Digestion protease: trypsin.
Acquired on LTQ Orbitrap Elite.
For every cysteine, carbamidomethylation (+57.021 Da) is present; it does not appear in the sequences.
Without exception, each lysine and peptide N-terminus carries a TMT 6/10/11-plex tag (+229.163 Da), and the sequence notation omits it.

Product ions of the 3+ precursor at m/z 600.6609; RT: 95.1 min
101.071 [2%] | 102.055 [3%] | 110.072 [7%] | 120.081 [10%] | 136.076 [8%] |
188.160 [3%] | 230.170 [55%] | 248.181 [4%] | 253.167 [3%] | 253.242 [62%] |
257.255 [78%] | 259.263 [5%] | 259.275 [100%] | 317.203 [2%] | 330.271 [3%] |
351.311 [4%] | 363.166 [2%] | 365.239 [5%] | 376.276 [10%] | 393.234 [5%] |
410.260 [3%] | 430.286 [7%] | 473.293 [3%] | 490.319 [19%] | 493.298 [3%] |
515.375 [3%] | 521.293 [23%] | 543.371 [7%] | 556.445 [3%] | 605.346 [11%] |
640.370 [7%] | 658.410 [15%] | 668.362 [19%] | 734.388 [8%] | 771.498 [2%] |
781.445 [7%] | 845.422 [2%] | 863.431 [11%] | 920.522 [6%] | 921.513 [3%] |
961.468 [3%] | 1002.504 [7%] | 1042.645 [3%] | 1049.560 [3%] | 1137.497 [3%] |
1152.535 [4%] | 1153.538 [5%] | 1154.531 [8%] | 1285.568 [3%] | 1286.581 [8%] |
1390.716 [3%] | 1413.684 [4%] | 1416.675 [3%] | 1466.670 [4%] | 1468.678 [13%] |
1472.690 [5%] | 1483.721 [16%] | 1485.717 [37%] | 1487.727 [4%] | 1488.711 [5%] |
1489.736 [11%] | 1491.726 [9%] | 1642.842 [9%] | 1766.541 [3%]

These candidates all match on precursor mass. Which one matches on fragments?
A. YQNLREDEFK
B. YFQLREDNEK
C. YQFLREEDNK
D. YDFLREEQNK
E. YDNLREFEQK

Candidate C: YQFLREEDNK.

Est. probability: 99%
Annotated peaks: {"101.071": "imm Q", "102.055": "imm E", "120.081": "imm F", "136.076": "imm Y", "230.170": "intact tag", "365.239": "a1", "376.276": "y1", "393.234": "b1", "473.293": "y2-NH3", "490.319": "y2", "493.298": "a2", "521.293": "b2", "605.346": "y3", "640.370": "a3", "668.362": "b3", "734.388": "y4", "781.445": "b4", "845.422": "y5-H2O", "863.431": "y5", "920.522": "b5-NH3", "1002.504": "y6-NH3", "1049.560": "b6-NH3", "1390.716": "y9-NH3"}